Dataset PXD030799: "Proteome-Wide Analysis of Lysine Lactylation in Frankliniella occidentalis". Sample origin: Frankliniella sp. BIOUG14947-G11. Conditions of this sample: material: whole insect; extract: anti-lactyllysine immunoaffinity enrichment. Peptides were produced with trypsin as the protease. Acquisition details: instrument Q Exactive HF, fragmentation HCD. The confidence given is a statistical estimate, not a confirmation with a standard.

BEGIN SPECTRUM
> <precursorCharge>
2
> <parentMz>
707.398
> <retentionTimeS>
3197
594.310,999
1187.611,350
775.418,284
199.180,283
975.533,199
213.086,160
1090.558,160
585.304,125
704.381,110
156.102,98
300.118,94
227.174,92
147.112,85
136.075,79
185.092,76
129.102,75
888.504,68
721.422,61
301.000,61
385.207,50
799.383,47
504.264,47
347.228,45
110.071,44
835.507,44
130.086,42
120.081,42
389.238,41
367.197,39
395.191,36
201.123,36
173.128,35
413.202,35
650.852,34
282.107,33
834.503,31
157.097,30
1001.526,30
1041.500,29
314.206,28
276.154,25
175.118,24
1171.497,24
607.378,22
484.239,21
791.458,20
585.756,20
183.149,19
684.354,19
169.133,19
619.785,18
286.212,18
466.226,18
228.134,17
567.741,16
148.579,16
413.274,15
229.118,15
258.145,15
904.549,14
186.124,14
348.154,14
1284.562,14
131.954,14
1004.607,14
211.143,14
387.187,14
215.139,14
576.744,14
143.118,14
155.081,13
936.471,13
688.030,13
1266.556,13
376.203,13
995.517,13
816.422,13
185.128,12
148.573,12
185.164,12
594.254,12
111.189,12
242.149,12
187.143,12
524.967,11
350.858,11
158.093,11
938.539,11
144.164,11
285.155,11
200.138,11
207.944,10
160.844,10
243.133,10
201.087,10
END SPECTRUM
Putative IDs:
- LLPDSIAK(lac)DIEK (highly likely)
Modifications: lactylation on K8; Chemical formula: C63H108N14O22; Monoisotopic mass: 1412.7763 Da; Backbone bonds with an ion: 11 of 11; Observed mass: 1412.781 Da; Stretches of unproven order: none
Fragment ions:
* 129.102 = y1-H2O
* 130.086 = y1-NH3
* 147.112 = y1
* 173.128 = internal-SI-CO
* 183.149 = internal-LP-CO
* 185.092 = internal-PD-CO
* 185.128 = internal-IA
* 199.180 = a2
* 201.123 = internal-SI
* 211.143 = internal-LP
* 213.086 = internal-PD
* 215.139 = internal-IE-CO
* 227.174 = b2
* 229.118 = internal-DI
* 243.133 = internal-IE
* 258.145 = y2-H2O
* 276.154 = y2
* 282.107 = internal-PDS-H2O
* 300.118 = internal-PDS
* 387.187 = internal-AK(lac)D
* 389.238 = y3
* 413.202 = internal-LPDS
* 484.239 = internal-PDSIA
* 504.264 = y4
* 585.304 = y10-H2O++
* 594.310 = y10++
* 650.852 = y11++
* 684.354 = internal-PDSIAK(lac)
* 704.381 = y5
* 775.418 = y6
* 888.504 = y7
* 975.533 = y8
* 1090.558 = y9
* 1187.611 = y10